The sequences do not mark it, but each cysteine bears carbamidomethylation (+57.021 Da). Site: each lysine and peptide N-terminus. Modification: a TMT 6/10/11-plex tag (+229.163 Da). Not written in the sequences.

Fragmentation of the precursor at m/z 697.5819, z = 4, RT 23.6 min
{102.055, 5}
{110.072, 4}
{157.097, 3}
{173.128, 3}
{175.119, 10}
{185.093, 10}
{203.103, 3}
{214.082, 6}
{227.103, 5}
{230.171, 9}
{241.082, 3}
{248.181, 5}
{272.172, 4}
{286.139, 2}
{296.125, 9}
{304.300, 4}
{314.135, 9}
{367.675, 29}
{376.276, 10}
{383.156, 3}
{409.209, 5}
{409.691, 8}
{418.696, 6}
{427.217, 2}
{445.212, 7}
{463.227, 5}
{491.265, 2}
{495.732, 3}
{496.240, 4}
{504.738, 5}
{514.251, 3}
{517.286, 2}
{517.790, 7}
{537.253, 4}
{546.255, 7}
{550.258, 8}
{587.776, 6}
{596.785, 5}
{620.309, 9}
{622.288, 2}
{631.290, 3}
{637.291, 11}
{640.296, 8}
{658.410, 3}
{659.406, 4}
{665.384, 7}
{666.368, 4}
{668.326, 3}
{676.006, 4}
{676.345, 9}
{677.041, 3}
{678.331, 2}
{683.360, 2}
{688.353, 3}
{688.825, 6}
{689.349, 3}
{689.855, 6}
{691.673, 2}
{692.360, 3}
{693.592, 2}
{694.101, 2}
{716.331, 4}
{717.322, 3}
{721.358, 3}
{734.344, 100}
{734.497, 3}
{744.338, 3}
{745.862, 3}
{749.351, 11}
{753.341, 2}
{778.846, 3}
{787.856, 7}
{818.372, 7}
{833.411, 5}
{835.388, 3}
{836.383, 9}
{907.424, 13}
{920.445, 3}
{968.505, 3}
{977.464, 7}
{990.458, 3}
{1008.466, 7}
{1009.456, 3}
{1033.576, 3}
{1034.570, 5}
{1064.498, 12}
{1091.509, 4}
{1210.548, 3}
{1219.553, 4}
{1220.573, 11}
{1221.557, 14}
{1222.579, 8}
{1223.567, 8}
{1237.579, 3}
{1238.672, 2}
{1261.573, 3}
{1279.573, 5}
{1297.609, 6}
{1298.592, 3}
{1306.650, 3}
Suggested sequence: SSSEESATTTSPESISGSVPSSGSSGR (prob. 99%)
Chemical formula: C107[13C]4H184N31[15N]O51
Calculated monoisotopic mass: 2786.2893 Da
Precursor error: +3.3 ppm
Bonds covered: 16 of 26
Annotation:
102.055: imm E
157.097: int SP-CO
175.119: y1
185.093: int SP
203.103: int TT
227.103: int PE
230.171: tag ion
286.139: int TSP
296.125: int SPE-H2O
314.135: int SPE
367.675: y8²⁺
427.217: int PESI
445.212: y5-H2O
463.227: y5
491.265: b3
514.251: int PESIS
550.258: y6
620.309: b4
637.291: y7
688.825: y15-NH3²⁺
716.331: y8-H2O
717.322: y8-NH3
721.358: a5
734.344: y8
745.862: y16²⁺
749.351: b5
818.372: b6-H2O
833.411: y9
836.383: b6
907.424: b7
920.445: y10
977.464: y11
990.458: b8-H2O
1008.466: b8
1064.498: y12
1091.509: b9-H2O

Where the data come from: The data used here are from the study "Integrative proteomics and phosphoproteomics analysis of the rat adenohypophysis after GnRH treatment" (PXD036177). The sample material stems from Rattus norvegicus. Recorded for this sample: material: adenohypophysis; multiplexed conditions: negative control and GnRH (gonadorelin) treated. Digested with trypsin. Fragment spectra were generated by HCD and measured on Q Exactive HF.